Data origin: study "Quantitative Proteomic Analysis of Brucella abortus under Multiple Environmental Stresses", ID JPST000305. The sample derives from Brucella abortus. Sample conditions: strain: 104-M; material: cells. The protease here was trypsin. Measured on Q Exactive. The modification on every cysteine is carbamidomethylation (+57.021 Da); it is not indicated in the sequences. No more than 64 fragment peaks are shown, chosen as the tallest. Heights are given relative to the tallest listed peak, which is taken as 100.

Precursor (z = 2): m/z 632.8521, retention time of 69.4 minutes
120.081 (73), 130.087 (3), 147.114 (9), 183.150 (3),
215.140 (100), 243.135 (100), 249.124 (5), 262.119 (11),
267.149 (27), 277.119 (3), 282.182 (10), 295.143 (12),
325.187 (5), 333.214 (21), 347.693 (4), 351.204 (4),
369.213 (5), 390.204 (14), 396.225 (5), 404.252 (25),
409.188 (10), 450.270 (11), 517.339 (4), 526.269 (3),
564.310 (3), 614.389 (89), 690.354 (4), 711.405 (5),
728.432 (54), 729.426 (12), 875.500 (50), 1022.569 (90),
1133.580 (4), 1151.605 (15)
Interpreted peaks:
- b2, 243.135
- a2, 215.140
- y9, 1022.569
- y6, 614.389
- imm F, 120.081
- y7, 728.432
- y8, 875.500
- int. FF-CO, 267.149
- y4, 404.252
- y3, 333.214
- y10, 1151.605
- b3, 390.204
- int. FF, 295.143
- int. FN, 262.119
- int. PLA, 282.182
- int. FFN, 409.188
- y1, 147.114
- int. NPL, 325.187
- int. PLAS, 369.213
- y7-NH3, 711.405
- int. NPLA, 396.225
- int. EF-CO, 249.124
- y5, 517.339
- int. EF, 277.119
- y1-NH3, 130.087
Suggested sequence: LEFFNPLASVK
Probability: 99%
PTMs: none; Calculated monoisotopic mass: 1263.6863 Da; Error: +2.6 ppm; Intensity explained: 94%; Organism: Brucella abortus; Measured neutral mass: 1263.690 Da; Stretches of unproven order: S9-V10